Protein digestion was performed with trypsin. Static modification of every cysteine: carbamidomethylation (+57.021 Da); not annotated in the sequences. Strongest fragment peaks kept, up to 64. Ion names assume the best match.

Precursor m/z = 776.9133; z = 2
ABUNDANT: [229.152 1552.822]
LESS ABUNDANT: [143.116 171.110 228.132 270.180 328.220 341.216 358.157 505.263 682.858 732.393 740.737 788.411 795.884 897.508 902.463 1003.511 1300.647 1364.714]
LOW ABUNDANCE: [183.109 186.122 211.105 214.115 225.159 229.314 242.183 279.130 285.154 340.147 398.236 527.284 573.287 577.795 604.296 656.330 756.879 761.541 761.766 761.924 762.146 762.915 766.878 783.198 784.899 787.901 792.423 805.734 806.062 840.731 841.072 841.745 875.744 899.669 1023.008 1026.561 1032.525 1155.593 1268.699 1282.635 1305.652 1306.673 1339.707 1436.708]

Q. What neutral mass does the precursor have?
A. A neutral mass of 1551.812 Da follows from (m/z − 1.00728) × 2.

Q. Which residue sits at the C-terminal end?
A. Alanine, A.

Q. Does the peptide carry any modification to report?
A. None to report.

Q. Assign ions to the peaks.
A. a2 at 186.122 | b2 at 214.115 | b3 at 285.154 | b4 at 398.236 | y10-NH3 2+ at 505.263 | b5 at 527.284 | y6 at 573.287 | b6 at 656.330 | b13 2+ at 682.858 | b14 2+ at 732.393 | y9 at 897.508 | y10 at 1026.561 | y11 at 1155.593 | y13 at 1339.707 | b13 at 1364.714 | p at 1552.822

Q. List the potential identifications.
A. NVALEEPVKPESAVA (prob. 99%)

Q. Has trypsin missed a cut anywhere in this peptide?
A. Zero missed sites.

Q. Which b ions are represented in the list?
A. b2, b3, b4, b5, b6, b13 and b14.